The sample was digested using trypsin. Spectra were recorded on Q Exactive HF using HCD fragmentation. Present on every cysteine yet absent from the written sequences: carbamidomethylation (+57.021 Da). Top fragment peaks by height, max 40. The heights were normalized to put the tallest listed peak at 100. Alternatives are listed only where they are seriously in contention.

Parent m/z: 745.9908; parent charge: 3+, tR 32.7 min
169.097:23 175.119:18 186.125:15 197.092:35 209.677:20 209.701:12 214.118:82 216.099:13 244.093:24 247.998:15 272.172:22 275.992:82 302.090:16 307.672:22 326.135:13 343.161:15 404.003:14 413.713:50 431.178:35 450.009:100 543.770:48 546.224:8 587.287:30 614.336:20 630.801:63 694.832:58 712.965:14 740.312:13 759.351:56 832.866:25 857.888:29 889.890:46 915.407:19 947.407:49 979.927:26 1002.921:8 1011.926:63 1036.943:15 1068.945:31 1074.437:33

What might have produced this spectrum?
1) VNEDNM(+15.99)EQSSPYPDRPGER (0.99)

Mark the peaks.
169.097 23 unknown
175.119 18 y1
186.125 15 a2
197.092 35 b2-NH3
209.677 20 unknown
209.701 12 unknown
214.118 82 b2
216.099 13 internal-QS
244.093 24 internal-NE
247.998 15 unknown
272.172 22 unknown
275.992 82 unknown
302.090 16 unknown
307.672 22 y5++
326.135 13 b3-NH3
343.161 15 b3
404.003 14 unknown
413.713 50 y7++
431.178 35 unknown
450.009 100 unknown
543.770 48 y9++
546.224 8 unknown
587.287 30 y10++
614.336 20 y5
630.801 63 y11++
694.832 58 y12++
712.965 14 y18+++
740.312 13 prec-NH3+++
759.351 56 y13++
832.866 25 y14++
857.888 29 y15-CH4SO++
889.890 46 y15++
915.407 19 y16-CH4SO++
947.407 49 y16++
979.927 26 y17-CH4SO++
1002.921 8 y17-H2O++
1011.926 63 y17++
1036.943 15 y18-CH4SO++
1068.945 31 y18++
1074.437 33 unknown